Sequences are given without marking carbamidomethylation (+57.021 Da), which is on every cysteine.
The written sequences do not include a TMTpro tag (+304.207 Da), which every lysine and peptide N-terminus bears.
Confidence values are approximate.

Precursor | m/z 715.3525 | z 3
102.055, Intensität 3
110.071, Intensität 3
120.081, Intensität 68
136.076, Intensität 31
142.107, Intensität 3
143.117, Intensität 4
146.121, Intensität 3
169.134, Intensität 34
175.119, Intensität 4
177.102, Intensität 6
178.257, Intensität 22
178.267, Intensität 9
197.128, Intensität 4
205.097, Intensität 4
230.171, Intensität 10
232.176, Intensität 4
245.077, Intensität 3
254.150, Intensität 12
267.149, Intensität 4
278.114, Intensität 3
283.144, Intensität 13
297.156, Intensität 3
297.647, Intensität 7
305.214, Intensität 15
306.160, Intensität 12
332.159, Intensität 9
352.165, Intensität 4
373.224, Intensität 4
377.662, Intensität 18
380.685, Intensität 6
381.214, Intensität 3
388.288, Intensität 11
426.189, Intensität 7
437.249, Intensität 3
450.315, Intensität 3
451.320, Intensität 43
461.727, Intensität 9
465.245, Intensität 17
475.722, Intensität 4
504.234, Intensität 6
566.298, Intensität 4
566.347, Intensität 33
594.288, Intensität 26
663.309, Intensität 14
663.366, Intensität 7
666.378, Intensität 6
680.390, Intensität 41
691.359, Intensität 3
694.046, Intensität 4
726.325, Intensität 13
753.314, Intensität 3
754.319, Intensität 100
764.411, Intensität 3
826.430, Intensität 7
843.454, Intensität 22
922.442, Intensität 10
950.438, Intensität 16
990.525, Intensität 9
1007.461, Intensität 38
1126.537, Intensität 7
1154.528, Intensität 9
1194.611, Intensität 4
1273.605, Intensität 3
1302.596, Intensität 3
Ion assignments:
m/z 451.320: y1
m/z 566.347: y2
m/z 680.390: y3
m/z 843.454: y4
m/z 990.525: y5
m/z 1194.611: y7
m/z 465.245: b1
m/z 594.288: b2
m/z 754.319: b3
m/z 950.438: b5
m/z 1007.461: b6
m/z 1154.528: b7
m/z 663.366: y3-NH3
m/z 826.430: y4-NH3
m/z 437.249: a1
m/z 566.298: a2
m/z 726.325: a3
m/z 922.442: a5
m/z 1126.537: a7
m/z 169.134: int(PV-CO)
m/z 177.102: int(GF-CO)
m/z 197.128: int(PV)
m/z 205.097: int(GF)
m/z 254.150: int(PVG)
m/z 278.114: int(YN)
m/z 352.165: int(GFF)
m/z 102.055: immonium E
m/z 120.081: immonium F
m/z 136.076: immonium Y
m/z 305.214: intact tag
Putative peptide: CECPVGFFYNDK (0.99)
Precursor error: -0.3 ppm
Explained intensity: 73%
Protein: Fibrillin-1 (Fbn1, Q61554)
Observed mass: 2143.036 Da
Residues the ladder does not order: P4-V5

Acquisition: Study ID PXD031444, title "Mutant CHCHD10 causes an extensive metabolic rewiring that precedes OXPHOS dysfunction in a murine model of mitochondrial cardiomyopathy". Taxonomy: Mus musculus. The peptides come from proteins digested with trypsin. Measured on Orbitrap Fusion Lumos (HCD).